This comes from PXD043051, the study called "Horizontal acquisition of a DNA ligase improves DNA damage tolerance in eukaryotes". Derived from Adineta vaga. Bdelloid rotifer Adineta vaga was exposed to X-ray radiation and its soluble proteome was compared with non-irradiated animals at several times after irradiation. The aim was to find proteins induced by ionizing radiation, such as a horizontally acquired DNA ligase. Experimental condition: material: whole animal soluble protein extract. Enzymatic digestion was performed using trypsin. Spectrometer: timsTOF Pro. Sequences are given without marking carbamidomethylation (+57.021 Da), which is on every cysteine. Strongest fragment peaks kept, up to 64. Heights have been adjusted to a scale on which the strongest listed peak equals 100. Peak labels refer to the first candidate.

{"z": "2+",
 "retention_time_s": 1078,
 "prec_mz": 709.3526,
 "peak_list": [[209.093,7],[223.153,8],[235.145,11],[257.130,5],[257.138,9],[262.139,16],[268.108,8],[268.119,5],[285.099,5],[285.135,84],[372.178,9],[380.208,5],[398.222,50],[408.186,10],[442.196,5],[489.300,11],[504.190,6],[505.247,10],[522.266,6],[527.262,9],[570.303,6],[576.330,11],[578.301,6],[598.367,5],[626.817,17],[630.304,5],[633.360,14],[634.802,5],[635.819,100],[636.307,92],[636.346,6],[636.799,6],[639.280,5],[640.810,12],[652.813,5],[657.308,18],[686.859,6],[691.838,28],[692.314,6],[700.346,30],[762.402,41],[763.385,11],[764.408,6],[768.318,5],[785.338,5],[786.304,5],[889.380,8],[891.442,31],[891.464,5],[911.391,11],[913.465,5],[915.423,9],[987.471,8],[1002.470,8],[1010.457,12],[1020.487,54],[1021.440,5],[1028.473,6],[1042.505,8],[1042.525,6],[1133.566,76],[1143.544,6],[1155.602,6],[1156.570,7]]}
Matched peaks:
262.139 → y2 +DK
489.300 → y4 +VK
576.330 → y5 +S
633.360 → y6 +G
762.402 → y7 +E
891.442 → y8 +E
1020.487 → y9 +E
1133.566 → y10 +L
635.819 → y11²⁺ +H
285.135 → b2 +FH
398.222 → b3 +L
527.262 → b4 +E
785.338 → b6 +EE
1028.473 → b9 +GSV
1156.570 → b10 +K
636.307 → b11²⁺ +D
1002.470 → y9-H2O
626.817 → y11-H2O²⁺
380.208 → b3-H2O
911.391 → b8-H2O
1010.457 → b9-H2O
257.138 → a2
700.346 → parent-H2O²⁺
372.178 → internal LEE
Proposed sequence: FHLEEEGSVKDK
Match confidence: secure
Molecular formula: C62H96N16O22 | Calculated mass: 1416.6885 Da | Error: +1.5 ppm | Bonds covered: 11 of 11 | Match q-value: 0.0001 | Measured neutral mass: 1416.691 Da | Order taken from the database: none